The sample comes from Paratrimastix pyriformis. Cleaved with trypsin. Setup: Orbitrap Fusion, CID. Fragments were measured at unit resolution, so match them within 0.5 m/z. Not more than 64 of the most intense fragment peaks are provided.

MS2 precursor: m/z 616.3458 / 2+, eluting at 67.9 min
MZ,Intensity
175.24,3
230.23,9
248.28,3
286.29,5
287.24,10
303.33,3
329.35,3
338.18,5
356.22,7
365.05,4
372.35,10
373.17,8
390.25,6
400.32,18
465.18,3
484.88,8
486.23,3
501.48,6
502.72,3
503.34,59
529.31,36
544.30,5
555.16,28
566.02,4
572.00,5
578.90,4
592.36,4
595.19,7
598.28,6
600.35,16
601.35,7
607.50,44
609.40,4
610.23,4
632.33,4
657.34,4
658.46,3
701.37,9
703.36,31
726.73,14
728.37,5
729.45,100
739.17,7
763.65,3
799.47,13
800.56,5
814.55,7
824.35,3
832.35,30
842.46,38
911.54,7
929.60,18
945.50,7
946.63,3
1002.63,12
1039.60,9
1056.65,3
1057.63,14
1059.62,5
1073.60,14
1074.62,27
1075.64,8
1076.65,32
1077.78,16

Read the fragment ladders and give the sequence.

For the precursor at m/z 616.3458 in charge state 2+, the neutral mass is 1230.677 Da.

y ladder, starting at 19.018 for water plus a proton, read from the C-terminus:
y1 175.24: +156.22 = R
y2 303.33: +128.09 = Q
y3 390.25: +86.92 = S
y4 503.34: +113.09 = L/I
y5 632.33: +128.99 = E
y6 703.36: +71.03 = A
y7 832.35: +128.99 = E
y8 945.50: +113.15 = L/I
From: last y ion; to: whole peptide (MH+); difference: 286.18 = G with the terminal +229.16

Here is the b series, read from the N-terminus and starting from a proton (1.007):
b1 287.24: +286.23 = G with the terminal +229.16
b2 400.32: +113.08 = L/I
b3 529.31: +128.99 = E
b4 600.35: +71.04 = A
b5 729.45: +129.10 = E
b6 842.46: +113.01 = L/I
b7 929.60: +87.14 = S
b8 1057.63: +128.03 = Q
How far from the last b ion to MH+ minus water? 156.04 = R

The spectrum is assigned to [+229.1629]-GLEAEISQR, calculated mass 1230.677 Da. The steps do not tell L from I, so the letters chosen there are not shown by the ladders.

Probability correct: 99%
Annotation:
ion	m/z
y1	175.24
y2	303.33
y3	390.25
y4	503.34
y5	632.33
y6	703.36
y7	832.35
y8	945.50
b1	287.24
b2	400.32
b3	529.31
b4	600.35
b5	729.45
b6	842.46
b7	929.60
b8	1057.63
y2-NH3	286.29
y4-NH3	486.23
b7-H2O	911.54
b8-H2O	1039.60
a2	372.35
a3	501.48
parent-H2O²⁺	607.50
b4+i	601.35
y8+i	946.63